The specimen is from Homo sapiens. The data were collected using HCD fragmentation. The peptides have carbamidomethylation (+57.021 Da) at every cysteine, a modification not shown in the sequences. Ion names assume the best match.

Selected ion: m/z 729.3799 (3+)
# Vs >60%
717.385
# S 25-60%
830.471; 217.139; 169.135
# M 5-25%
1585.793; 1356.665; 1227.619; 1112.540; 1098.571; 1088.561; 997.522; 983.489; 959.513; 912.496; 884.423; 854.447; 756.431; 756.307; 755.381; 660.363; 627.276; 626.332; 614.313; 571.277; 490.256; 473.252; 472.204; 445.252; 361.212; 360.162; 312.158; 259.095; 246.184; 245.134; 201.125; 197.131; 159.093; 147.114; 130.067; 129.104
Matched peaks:
m/z 147.114: y1
m/z 246.184: y2
m/z 361.212: y3
m/z 490.256: y4
m/z 660.363: y6
m/z 717.385: y7
m/z 830.471: y8
m/z 959.513: y9
m/z 1088.561: y10
m/z 1585.793: y14
m/z 245.134: b2
m/z 360.162: b3
m/z 473.252: b4
m/z 912.496: b8
m/z 1098.571: b9
m/z 1227.619: b10
m/z 614.313: b10^2
m/z 1356.665: b11
m/z 129.104: y1-18
m/z 755.381: b13-17^2
m/z 217.139: a2
m/z 445.252: a4
m/z 169.135: internal PV-28
m/z 197.131: internal PV
m/z 259.095: internal EE
m/z 312.158: internal PVD
m/z 159.093: immonium W
Sequences that fit: {"LMDIKPVDWEEIGGLEDVK": 0.99}
Molecular formula: C98H156N22O32S
Monoisotopic mass: 2185.0977 Da
Error: +9.2 ppm